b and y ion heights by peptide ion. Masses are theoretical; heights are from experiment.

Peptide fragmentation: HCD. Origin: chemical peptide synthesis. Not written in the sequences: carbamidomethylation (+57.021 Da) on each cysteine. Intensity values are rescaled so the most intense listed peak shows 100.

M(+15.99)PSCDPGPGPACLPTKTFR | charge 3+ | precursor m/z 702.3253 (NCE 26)
m=175.119 i=7 = y1
m=245.095 i=13 = b2
m=375.219 i=9 = y6++
m=423.235 i=3 = y3
m=431.761 i=6 = y7++
m=492.158 i=3 = b4
m=511.776 i=5 = y8++
m=595.821 i=16 = y10++
m=607.185 i=10 = b5
m=624.332 i=4 = y11++
m=672.858 i=32 = y12++
m=701.369 i=16 = y13++
m=749.430 i=45 = y6
m=749.895 i=100 = y14++
m=761.259 i=11 = b7
m=807.409 i=13 = y15++
m=887.424 i=16 = y16++
m=915.333 i=11 = b9
m=930.940 i=10 = y17++
m=979.467 i=6 = y18++
m=1022.545 i=6 = y8
m=1093.582 i=4 = y9
m=1190.635 i=3 = y10

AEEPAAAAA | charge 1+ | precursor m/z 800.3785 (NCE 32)
m=161.092 i=10 = y2
m=201.087 i=59 = b2
m=330.130 i=45 = b3
m=427.182 i=25 = b4
m=471.256 i=100 = y6
m=498.219 i=28 = b5
m=569.257 i=61 = b6
m=600.299 i=11 = y7
m=640.294 i=48 = b7
m=711.331 i=20 = b8

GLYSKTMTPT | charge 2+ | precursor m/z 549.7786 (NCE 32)
m=120.066 i=16 = y1
m=171.113 i=10 = b2
m=217.118 i=100 = y2
m=318.166 i=17 = y3
m=421.208 i=7 = b4
m=650.351 i=5 = b6
m=765.381 i=11 = y7
m=882.439 i=10 = b8
m=928.444 i=9 = y8

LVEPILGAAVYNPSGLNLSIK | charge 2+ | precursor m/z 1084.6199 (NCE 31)
m=147.113 i=7 = y1
m=213.160 i=33 = b2
m=260.197 i=4 = y2
m=342.202 i=18 = b3
m=347.229 i=9 = y3
m=439.255 i=18 = b4
m=460.313 i=7 = y4
m=552.339 i=21 = b5
m=574.356 i=17 = y5
m=665.423 i=16 = b6
m=687.440 i=4 = y6
m=722.445 i=6 = b7
m=744.461 i=15 = y7
m=793.482 i=14 = b8
m=831.493 i=5 = y8
m=864.519 i=14 = b9
m=914.022 i=24 = y18++
m=928.546 i=100 = y9
m=963.587 i=10 = b10
m=1042.589 i=44 = y10
m=1205.652 i=74 = y11
m=1304.721 i=39 = y12
m=1375.758 i=44 = y13
m=1446.795 i=17 = y14
m=1503.817 i=80 = y15
m=1616.901 i=27 = y16
m=1827.037 i=8 = y18

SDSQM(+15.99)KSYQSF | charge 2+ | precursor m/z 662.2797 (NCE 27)
m=166.086 i=41 = y1
m=203.066 i=23 = b2
m=253.118 i=100 = y2
m=290.098 i=6 = b3
m=381.177 i=8 = y3
m=418.157 i=4 = b4
m=472.195 i=3 = b8++
m=517.734 i=4 = y8++
m=536.224 i=14 = b9++
m=544.240 i=4 = y4
m=561.250 i=7 = y9++
m=565.192 i=15 = b5
m=579.740 i=22 = b10++
m=693.287 i=7 = b6
m=759.367 i=15 = y6
m=780.319 i=16 = b7
m=906.403 i=19 = y7
m=943.383 i=22 = b8
m=1034.461 i=4 = y8
m=1071.441 i=46 = b9
m=1121.493 i=6 = y9
m=1158.473 i=5 = b10

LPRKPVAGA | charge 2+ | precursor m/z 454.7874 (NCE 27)
m=147.076 i=24 = y2
m=211.144 i=4 = b2
m=218.114 i=32 = y3
m=296.700 i=2 = b5++
m=346.234 i=34 = b6++
m=367.245 i=4 = b3
m=381.753 i=100 = b7++
m=398.245 i=71 = y8++
m=410.264 i=51 = b8++
m=414.235 i=10 = y5
m=495.340 i=17 = b4
m=542.330 i=6 = y6
m=592.393 i=3 = b5
m=691.461 i=71 = b6
m=698.431 i=8 = y7
m=762.498 i=16 = b7
m=795.484 i=26 = y8

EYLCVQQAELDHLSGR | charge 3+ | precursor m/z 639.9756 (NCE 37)
m=175.119 i=22 = y1
m=232.140 i=15 = y2
m=285.161 i=11 = y5++
m=293.113 i=37 = b2
m=319.172 i=40 = y3
m=342.675 i=6 = y6++
m=399.217 i=9 = y7++
m=406.197 i=5 = b3
m=432.257 i=28 = y4
m=463.738 i=4 = y8++
m=499.257 i=9 = y9++
m=569.315 i=100 = y5
m=627.315 i=4 = y11++
m=676.849 i=4 = y12++
m=684.342 i=42 = y6
m=756.865 i=4 = y13++
m=797.426 i=31 = y7
m=926.469 i=34 = y8
m=997.506 i=53 = y9
m=1125.565 i=28 = y10
m=1253.623 i=16 = y11
m=1352.692 i=4 = y12

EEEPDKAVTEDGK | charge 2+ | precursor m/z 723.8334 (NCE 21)
m=147.113 i=3 = y1
m=204.134 i=76 = y2
m=259.092 i=7 = b2
m=319.161 i=18 = y3
m=388.135 i=29 = b3
m=448.204 i=6 = y4
m=530.269 i=37 = y10++
m=549.251 i=16 = y5
m=594.791 i=100 = y11++
m=648.320 i=6 = y6
m=659.312 i=35 = y12++
m=719.357 i=7 = y7
m=847.452 i=8 = y8
m=898.415 i=15 = b8
m=1059.532 i=50 = y10
m=1128.505 i=9 = b10
m=1243.532 i=47 = b11

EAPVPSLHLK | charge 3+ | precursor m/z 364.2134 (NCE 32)
m=147.113 i=16 = y1
m=199.132 i=4 = y3++
m=201.087 i=8 = b2
m=260.197 i=14 = y2
m=298.140 i=1 = b3
m=299.190 i=1 = y5++
m=347.716 i=100 = y6++
m=397.250 i=31 = y7++
m=397.256 i=31 = y3
m=510.340 i=16 = y4
m=597.372 i=58 = y5
m=694.425 i=88 = y6
m=793.493 i=4 = y7

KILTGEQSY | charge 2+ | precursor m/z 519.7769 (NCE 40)
m=182.081 i=100 = y1
m=242.186 i=5 = b2
m=269.113 i=41 = y2
m=321.695 i=1 = b6++
m=355.270 i=16 = b3
m=397.172 i=2 = y3
m=429.240 i=1 = b8++
m=456.318 i=6 = b4
m=513.340 i=6 = b5
m=642.382 i=12 = b6
m=770.441 i=6 = b7
m=857.473 i=2 = b8

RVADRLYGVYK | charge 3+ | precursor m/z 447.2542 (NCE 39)
m=147.113 i=33 = y1
m=256.177 i=2 = b2
m=299.675 i=21 = b5++
m=310.176 i=14 = y2
m=327.214 i=4 = b3
m=356.217 i=6 = b6++
m=409.245 i=1 = y3
m=437.748 i=11 = b7++
m=442.241 i=26 = b4
m=466.259 i=100 = b8++
m=466.266 i=100 = y4
m=507.274 i=3 = y8++
m=515.793 i=21 = b9++
m=592.327 i=1 = y10++
m=597.325 i=4 = b10++
m=629.329 i=2 = y5
m=874.489 i=2 = b7
m=931.511 i=7 = b8
m=1030.579 i=1 = b9

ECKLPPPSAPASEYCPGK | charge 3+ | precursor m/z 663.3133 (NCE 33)
m=147.113 i=22 = y1
m=204.134 i=15 = y2
m=290.081 i=10 = b2
m=301.187 i=100 = y3
m=314.660 i=6 = b5++
m=363.186 i=20 = b6++
m=418.175 i=5 = b3
m=455.229 i=5 = b8++
m=461.218 i=35 = y4
m=504.726 i=70 = y9++
m=531.260 i=14 = b4
m=540.245 i=5 = y10++
m=624.281 i=26 = y5
m=628.312 i=14 = b5
m=680.814 i=13 = y13++
m=725.365 i=7 = b6
m=729.340 i=8 = y14++
m=753.324 i=12 = y6
m=840.356 i=66 = y7
m=909.450 i=7 = b8
m=911.393 i=53 = y8
m=980.487 i=18 = b9
m=1008.445 i=73 = y9
m=1079.483 i=6 = y10
m=1166.515 i=7 = y11
m=1263.567 i=7 = y12